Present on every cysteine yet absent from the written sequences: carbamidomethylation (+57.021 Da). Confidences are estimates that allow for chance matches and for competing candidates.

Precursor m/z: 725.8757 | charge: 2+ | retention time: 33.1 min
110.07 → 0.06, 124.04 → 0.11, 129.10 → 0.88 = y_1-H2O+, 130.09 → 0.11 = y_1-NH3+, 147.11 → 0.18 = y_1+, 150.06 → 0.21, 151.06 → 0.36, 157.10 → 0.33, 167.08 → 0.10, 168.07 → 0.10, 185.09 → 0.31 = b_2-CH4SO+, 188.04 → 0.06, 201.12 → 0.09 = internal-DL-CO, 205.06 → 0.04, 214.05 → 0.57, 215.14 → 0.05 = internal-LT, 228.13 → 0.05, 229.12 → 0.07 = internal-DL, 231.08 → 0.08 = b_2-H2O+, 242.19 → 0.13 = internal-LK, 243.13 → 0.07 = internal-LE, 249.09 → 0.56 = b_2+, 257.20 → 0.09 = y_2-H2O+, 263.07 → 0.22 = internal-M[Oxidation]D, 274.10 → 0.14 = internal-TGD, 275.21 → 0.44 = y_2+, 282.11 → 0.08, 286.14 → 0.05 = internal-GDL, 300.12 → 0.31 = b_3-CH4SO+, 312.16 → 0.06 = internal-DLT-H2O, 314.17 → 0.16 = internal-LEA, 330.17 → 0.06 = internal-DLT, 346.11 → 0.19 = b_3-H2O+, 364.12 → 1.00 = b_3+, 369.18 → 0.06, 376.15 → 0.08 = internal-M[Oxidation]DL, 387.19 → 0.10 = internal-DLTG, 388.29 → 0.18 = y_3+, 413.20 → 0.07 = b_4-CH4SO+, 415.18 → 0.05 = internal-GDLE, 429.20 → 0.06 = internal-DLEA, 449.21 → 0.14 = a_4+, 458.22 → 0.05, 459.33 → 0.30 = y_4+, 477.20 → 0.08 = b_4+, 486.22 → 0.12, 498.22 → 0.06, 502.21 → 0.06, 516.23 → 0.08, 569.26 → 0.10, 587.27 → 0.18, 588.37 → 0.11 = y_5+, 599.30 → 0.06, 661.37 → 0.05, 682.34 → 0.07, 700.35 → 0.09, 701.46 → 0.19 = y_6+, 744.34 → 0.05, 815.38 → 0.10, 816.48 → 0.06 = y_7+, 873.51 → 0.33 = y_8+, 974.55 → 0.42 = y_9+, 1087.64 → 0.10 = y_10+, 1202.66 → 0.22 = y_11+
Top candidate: TM[Oxidation]DLTGDLEALKK
Conf.: 99%
Chemical formula: C61H107N15O23S
Calculated mass: 1449.7385 Da
Mass error: -1.1 ppm
Protein: Rho GDP-dissociation inhibitor 2 (ARHGDIB, P52566)
Organism: Homo sapiens
Residues the ladder does not order: T1-M2

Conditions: Sample: Homo sapiens. Recorded for this sample: clinical group: histologically normal; time: adult; material: monocytes; extract: basic reversed-phase peptide fractionation; method: basic reversed-phase fractionation, LTQ Orbitrap Velos; fraction: 07. MS2 fragmentation method: HCD.